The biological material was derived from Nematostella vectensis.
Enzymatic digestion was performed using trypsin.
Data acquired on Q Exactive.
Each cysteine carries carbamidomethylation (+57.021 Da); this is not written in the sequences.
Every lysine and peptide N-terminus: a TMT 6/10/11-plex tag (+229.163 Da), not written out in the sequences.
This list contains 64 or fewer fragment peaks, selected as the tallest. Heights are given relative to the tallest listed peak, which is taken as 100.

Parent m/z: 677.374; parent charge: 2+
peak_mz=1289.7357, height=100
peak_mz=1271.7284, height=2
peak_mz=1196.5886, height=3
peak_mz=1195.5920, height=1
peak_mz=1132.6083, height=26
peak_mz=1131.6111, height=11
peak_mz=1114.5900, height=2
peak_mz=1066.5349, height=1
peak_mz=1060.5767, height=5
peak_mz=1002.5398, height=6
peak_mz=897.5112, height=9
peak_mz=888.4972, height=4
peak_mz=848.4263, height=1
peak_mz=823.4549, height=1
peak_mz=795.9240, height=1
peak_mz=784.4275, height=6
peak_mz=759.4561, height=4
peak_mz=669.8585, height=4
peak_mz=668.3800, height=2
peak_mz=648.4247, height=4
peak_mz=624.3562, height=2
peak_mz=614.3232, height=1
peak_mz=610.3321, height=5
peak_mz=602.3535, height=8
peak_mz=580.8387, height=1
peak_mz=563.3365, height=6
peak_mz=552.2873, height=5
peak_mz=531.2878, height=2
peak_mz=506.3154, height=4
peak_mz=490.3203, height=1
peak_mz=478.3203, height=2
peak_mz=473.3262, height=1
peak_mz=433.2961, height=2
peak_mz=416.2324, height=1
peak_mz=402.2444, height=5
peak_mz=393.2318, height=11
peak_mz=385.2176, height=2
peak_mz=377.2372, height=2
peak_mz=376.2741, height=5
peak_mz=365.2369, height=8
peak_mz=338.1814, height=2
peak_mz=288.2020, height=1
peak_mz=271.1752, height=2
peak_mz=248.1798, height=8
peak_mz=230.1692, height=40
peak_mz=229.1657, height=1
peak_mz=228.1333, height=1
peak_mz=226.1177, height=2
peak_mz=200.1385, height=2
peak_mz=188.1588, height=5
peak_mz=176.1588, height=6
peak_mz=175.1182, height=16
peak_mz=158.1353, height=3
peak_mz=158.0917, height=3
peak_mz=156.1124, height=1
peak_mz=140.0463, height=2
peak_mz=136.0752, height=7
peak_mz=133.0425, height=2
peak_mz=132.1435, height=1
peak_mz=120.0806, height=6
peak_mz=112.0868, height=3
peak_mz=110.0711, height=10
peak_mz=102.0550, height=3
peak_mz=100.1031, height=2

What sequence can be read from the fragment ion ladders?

The 2+ precursor at m/z 677.374 corresponds to a neutral mass of 1352.733 Da.

y series, C-terminal residue first, counted from water plus a proton (19.018):
y1 175.1182: +156.1004 = R
y2 288.2020: +113.0838 = L/I
y3 402.2444: +114.0424 = N
y4 531.2878: +129.0434 = E
y 848.4263: +317.1385 = a gap (could be M + W, in either order)
Mass difference, last y ion to MH+: 505.31 = a gap (could be L/I + Y, after taking off the terminal +229.16, in either order)

The b ladder begins at 1.007 (a proton) and is read from the N-terminus:
b1 393.2318: +392.2245 = Y with the terminal +229.16
b2 506.3154: +113.0836 = L/I
b3 563.3365: +57.0211 = G
b5 823.4549: +260.1184 = a gap (could be L/I + M(+15.99), or P + Y, in either order)
b7 1066.5349: +243.0800 = a gap (could be D + Q, or E + N, in either order)
Step from the last b ion to MH+ less water: 269.20 = a gap (could be L/I + R, in either order)

Sequence with mass gaps: YLG[260.1184 Da]ENLR. I and L are not distinguished.

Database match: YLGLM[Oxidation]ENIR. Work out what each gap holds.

LM[Oxidation] accounts for the 260.1184 gap (calc. 260.119).
The whole peptide comes to 1352.733 Da, against 1352.733 measured.

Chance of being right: 0.99
Ions assigned:
102.06 → immonium E
112.09 → immonium R-NH3
136.08 → immonium Y
158.09 → y1-NH3
175.12 → y1
230.17 → cleaved tag
271.18 → y2-NH3
288.20 → y2
365.24 → a1
385.22 → y3-NH3
393.23 → b1
402.24 → y3
478.32 → a2
506.32 → b2
531.29 → y4
563.34 → b3
614.32 → y5-CH4SO
759.46 → b5-CH4SO
784.43 → y7-CH4SO
823.45 → b5
848.43 → y7
888.50 → b6-CH4SO
897.51 → y8-CH4SO
1002.54 → b7-CH4SO
1066.53 → b7